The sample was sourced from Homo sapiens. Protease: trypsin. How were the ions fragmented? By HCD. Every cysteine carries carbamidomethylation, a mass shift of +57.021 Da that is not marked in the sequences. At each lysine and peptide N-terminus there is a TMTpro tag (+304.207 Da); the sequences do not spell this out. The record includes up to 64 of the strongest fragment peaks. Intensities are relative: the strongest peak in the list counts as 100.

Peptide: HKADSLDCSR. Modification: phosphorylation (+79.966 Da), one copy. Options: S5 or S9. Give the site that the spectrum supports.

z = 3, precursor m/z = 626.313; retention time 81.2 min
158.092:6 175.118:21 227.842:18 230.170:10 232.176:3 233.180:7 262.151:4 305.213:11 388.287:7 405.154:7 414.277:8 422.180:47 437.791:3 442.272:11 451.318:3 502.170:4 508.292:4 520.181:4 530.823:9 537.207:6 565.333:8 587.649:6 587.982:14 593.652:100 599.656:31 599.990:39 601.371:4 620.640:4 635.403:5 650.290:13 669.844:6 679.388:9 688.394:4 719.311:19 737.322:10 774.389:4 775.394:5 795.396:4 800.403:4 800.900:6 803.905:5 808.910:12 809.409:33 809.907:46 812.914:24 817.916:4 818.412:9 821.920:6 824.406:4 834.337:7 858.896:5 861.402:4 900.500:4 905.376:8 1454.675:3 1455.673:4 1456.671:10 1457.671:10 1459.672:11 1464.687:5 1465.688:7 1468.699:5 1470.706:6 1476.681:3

With the modification at S5, the peptide reads HKADS[Phospho]LDCSR. Agreement with y3 at 422.180, y4 at 537.207 and y5 at 650.290 is found for S5 but not for S9.

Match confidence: high, 99%
Peak labels:
- precursor-H3PO4³⁺, 593.652
- y3, 422.180
- y1, 175.118
- y6-H3PO4, 719.311
- y5, 650.290
- b1, 442.272
- cleaved tag, 305.213
- b7-H3PO4²⁺, 679.388
- b4²⁺, 530.823
- b5-H3PO4²⁺, 565.333
- y8-H3PO4, 905.376
- a1, 414.277
- y3-NH3, 405.154
- y7-H3PO4, 834.337
- y4, 537.207
- y1-NH3, 158.092
- y4-NH3, 520.181
- y2, 262.151
- precursor-NH3³⁺, 620.640
- b2²⁺, 437.791